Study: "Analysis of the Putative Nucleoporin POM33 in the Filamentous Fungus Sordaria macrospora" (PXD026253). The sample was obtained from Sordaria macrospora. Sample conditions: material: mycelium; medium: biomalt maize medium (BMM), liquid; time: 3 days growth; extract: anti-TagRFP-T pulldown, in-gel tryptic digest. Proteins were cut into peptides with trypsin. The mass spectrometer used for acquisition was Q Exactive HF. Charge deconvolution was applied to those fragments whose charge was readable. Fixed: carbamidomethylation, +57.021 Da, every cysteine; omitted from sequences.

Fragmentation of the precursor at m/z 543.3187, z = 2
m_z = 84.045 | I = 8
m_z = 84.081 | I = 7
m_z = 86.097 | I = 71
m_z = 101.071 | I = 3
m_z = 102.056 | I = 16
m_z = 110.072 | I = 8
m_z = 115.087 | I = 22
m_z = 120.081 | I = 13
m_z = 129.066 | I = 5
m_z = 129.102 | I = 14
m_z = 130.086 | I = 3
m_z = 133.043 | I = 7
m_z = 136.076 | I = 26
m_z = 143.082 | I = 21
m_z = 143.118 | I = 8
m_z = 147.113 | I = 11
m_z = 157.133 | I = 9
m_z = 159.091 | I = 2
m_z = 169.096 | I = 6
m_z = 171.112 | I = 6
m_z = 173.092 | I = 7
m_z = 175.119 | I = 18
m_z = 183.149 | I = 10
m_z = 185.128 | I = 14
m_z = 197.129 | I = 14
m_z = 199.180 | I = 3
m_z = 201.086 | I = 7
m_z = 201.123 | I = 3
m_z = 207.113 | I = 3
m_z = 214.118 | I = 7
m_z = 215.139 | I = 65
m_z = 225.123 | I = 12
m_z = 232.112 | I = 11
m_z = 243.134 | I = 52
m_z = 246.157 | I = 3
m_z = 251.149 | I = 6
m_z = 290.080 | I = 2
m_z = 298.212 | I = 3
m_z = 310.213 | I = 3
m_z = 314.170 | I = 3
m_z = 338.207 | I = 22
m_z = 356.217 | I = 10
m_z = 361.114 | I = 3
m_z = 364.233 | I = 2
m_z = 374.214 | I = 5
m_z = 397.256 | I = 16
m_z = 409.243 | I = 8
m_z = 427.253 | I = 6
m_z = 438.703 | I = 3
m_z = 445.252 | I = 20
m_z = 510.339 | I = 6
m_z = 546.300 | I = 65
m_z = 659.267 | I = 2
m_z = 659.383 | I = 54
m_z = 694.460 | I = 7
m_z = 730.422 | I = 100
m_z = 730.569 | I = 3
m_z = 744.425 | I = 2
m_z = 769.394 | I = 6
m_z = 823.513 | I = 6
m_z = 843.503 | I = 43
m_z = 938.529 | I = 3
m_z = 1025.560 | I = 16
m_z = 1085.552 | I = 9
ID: ELIALTAQAR
Estimated probability: 99%
Molecular formula: C47H84N14O15; Precursor mass error: -1.1 ppm; Explained intensity: 66%; Bonds covered: 8 of 9; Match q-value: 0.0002; Protein: 1-acyl-sn-glycerol-3-phosphate acyltransferase (SMACR_02256, A0A8S8ZJG2); Location: 268-277; Measured neutral mass: 1084.623 Da; Stretches of unproven order: E1-L2
Fragment annotation: y1 (175.119); y2 (246.157); y3 (374.214); y4 (445.252); y5 (546.300); y6 (659.383); y7 (730.422); y8 (843.503); b2 (243.134); b3 (356.217); b4 (427.253); b2-H2O (225.123); b3-H2O (338.207); b4-H2O (409.243); a1 (102.056); a2 (215.139); int. IA-CO (157.133); int. TA (173.092); int. IA (185.128); int. LIA (298.212); E-H2O immonium (84.045); L/I immonium (86.097); Q immonium (101.071)